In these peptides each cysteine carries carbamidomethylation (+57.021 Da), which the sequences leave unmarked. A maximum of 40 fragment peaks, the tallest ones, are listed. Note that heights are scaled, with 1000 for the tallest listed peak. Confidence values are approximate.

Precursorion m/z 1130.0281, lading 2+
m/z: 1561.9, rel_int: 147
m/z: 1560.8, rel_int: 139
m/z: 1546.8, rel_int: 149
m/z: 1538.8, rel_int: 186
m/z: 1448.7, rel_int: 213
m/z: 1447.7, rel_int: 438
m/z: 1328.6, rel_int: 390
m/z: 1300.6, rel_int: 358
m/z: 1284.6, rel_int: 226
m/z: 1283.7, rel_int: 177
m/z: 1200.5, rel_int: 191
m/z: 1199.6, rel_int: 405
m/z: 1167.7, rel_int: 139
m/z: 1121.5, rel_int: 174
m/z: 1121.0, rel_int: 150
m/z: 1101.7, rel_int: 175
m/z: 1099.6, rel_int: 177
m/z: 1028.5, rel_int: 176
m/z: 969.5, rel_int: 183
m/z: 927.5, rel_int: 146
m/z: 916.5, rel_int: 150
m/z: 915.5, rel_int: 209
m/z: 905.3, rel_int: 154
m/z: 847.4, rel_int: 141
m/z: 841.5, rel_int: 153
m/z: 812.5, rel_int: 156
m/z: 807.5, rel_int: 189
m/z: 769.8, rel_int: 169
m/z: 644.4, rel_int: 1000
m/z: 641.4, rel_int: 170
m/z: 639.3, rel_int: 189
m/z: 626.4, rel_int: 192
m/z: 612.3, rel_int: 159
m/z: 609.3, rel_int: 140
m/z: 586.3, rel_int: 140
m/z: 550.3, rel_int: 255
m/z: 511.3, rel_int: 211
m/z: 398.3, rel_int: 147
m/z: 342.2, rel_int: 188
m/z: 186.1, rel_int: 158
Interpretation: GQLNDGQVFGCEFYPATDLK
Est. probability: 90%
Modifications: only the fixed ones; Theoretical neutral mass: 2258.0314 Da; Error: +4.5 ppm; Bonds covered: 7 of 19; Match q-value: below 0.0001; From protein: 2-(3-amino-3-carboxypropyl)histidine synthase (Nmar_1563, A9A5Y1); Protein positions: 150-169; Organism: Nitrosopumilus maritimus; Measured neutral mass: 2258.042 Da
Ions assigned:
644.4,y6
807.5,y7 +Y
1300.6,y11
1447.7,y12 +F
1546.8,y13 +V
1101.7,y19 2+
186.1,b2 +GQ
812.5,b8
626.4,y6-H2O
1283.7,y11-NH3
511.3,b5-NH3
1121.0,prec-H2O 2+
1448.7,y12 iso1

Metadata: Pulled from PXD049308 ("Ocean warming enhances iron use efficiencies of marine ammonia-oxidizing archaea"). Organism of origin: Nitrosopumilus maritimus SCM1. Sample details: strain: SCM1; material: whole cells; medium: trace metal clean medium with 1 mM ammonia. Cleaved with trypsin. What were the spectra measured on? Orbitrap Fusion. Low-resolution MS/MS; allow 0.5 m/z on fragment masses.